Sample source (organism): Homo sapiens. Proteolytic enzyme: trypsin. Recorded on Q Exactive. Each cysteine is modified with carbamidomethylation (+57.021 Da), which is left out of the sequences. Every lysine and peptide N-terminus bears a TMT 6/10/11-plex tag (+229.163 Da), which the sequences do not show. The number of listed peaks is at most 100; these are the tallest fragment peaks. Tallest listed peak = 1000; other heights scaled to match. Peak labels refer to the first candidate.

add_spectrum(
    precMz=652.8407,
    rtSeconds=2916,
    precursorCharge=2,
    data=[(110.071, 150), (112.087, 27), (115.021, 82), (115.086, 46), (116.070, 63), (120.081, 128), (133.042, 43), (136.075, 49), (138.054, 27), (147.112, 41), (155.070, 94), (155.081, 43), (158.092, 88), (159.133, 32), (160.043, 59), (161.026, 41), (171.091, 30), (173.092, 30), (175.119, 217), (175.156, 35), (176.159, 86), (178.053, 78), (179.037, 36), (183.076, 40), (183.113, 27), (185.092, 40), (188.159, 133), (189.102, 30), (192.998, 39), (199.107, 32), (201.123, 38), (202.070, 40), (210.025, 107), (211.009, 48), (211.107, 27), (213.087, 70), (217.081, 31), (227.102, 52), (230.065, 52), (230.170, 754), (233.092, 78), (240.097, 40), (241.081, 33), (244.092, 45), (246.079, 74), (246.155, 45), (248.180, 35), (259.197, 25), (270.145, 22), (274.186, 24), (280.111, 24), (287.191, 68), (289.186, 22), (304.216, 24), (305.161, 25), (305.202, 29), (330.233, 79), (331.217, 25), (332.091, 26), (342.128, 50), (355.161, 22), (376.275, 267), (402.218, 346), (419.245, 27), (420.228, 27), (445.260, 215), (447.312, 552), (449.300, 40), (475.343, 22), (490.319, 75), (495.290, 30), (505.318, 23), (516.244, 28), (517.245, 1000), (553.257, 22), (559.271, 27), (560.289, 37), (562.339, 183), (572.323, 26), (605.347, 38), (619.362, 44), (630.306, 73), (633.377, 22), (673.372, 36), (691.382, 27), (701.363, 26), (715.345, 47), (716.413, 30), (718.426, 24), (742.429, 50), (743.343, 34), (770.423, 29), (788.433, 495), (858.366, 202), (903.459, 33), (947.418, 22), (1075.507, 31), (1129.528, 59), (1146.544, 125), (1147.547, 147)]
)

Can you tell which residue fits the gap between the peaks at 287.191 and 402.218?
The interval measures 115.027 and matches aspartate (D), residue mass 115.027.

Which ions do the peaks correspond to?
ion	m/z
y1	376.28
y2	447.31
y3	562.34
y4	691.38
y5	788.43
y6	903.46
b1	287.19
b2	402.22
b3	517.25
b5	743.34
b6	858.37
y4-H2O	673.37
y5-H2O	770.42
a1	259.20
a5	715.35
internal DPE	342.13
cleaved tag	230.17

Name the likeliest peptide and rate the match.
GDDPEDAK 99%

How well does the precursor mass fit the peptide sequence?
Error +0.5 ppm vs. calculated m/z 652.8404.

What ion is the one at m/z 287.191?
m/z 287.191 represents b1, namely the first residue (G), charge 1+.